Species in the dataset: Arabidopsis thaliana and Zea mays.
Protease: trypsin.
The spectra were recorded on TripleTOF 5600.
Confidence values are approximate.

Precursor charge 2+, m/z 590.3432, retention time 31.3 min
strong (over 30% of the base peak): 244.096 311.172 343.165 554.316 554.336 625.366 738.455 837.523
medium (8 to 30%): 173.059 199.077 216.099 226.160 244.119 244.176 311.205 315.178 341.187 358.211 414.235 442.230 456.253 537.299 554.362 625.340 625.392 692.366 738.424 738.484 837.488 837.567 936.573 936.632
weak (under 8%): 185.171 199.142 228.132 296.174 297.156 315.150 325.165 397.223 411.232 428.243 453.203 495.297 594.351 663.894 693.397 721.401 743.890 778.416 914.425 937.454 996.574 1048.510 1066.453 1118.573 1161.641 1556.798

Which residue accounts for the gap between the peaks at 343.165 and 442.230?
The gap equals 99.065 and corresponds to valine (V), which has a residue mass of 99.068.

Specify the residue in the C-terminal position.
K, lysine.

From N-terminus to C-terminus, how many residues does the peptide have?
12 amino acid residues.

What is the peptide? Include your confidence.
DGAVVLAPVNPK
Reliability: 99%

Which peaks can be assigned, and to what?
b2 (173.059) | int(VV) (199.142) | a3 (216.099) | y2-H2O (226.160) | int(GAV) (228.132) | b3 (244.096) | int(PVN) (311.172) | y3-NH3 (341.187) | b4 (343.165) | y3 (358.211) | a5 (414.235) | b5 (442.230) | b6-H2O (537.299) | y5 (554.336) | y6 (625.366) | y7 (738.455) | y8 (837.523) | y9 (936.573)

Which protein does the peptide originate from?
Hydroxyproline-rich glycoprotein family protein (ZEAMMB73_Zm00001d022421, A0A1D6IMH7, Zea mays), residues 39 to 50; number of other genes with the same peptide: 3.

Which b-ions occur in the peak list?
b2, b3, b4 and b5.

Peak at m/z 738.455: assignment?
m/z 738.455 is identified as y7, representing the last 7 residues (LAPVNPK), charge 1+.